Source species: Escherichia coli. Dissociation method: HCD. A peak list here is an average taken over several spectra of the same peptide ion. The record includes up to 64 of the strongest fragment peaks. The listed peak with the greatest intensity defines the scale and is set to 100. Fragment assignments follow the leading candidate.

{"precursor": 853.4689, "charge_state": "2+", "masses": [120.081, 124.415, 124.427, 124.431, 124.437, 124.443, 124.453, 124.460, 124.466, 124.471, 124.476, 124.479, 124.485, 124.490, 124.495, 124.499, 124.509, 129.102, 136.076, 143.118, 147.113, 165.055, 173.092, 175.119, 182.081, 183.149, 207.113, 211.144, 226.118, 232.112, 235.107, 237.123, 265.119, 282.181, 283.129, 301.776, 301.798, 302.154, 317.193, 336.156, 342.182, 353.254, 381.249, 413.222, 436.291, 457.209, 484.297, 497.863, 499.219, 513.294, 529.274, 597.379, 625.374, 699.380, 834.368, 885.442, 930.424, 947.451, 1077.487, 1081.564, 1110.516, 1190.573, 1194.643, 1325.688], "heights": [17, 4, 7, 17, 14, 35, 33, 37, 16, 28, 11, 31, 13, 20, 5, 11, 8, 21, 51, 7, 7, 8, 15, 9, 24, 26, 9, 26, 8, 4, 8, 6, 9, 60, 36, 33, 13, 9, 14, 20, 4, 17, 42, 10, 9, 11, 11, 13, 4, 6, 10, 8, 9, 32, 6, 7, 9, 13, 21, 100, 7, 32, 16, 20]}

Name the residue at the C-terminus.
Arginine (R)

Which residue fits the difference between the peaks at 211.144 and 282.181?
Difference 71.037, in line with alanine (A) (residue mass 71.037).

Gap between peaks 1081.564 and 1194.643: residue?
The gap amounts to 113.079; the matching residue is leucine or isoleucine (L/I) at residue mass 113.084.

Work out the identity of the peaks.
- 175.119: y_1
- 317.193: y_3
- 529.274: y_5
- 699.380: y_7
- 885.442: y_9
- 1081.564: y_11
- 1194.643: y_12
- 1325.688: y_13
- 211.144: b_2
- 282.181: b_3
- 381.249: b_4
- 625.374: b_6
- 183.149: a_2
- 353.254: a_4
- 597.379: a_6
- 302.154: AVM internal
- 342.182: MLP internal

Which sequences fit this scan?
PLAVMLPVADGLPDAAR
Conf.: 99%

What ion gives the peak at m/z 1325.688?
At m/z 1325.688 the ion is y_13, which denotes the last 13 residues (MLPVADGLPDAAR), charge 1+.

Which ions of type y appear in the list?
y1, y3, y5, y7, y9, y11, y12 and y13.

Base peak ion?
What appears at m/z 1081.564 is y_11, namely the last 11 residues (PVADGLPDAAR), charge 1+.